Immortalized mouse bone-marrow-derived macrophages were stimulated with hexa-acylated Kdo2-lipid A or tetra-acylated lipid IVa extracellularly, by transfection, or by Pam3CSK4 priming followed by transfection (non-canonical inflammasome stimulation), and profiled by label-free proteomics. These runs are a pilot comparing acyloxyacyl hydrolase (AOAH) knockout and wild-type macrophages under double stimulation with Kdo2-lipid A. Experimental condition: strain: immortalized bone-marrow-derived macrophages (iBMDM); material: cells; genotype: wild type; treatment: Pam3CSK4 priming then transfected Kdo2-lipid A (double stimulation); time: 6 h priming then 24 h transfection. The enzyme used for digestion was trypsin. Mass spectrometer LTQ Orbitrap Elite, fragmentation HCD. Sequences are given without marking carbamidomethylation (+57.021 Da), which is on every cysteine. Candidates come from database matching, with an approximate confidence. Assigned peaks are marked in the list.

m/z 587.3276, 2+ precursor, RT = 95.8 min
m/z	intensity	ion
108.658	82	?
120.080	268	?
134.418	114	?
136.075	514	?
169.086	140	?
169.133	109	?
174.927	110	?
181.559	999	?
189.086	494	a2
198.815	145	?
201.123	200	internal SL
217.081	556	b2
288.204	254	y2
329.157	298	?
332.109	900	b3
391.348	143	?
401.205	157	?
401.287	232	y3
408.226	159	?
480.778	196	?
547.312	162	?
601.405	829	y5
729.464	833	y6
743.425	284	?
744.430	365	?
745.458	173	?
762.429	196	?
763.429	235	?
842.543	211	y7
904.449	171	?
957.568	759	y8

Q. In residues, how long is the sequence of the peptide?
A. 10 residues in total.

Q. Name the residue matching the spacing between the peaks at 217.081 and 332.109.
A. A residue mass of 115.027, that of aspartate (D), matches the observed gap of 115.028.

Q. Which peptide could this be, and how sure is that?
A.
1) SEDLQSLLLR | very high, 99%

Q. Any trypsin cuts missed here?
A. Zero missed sites.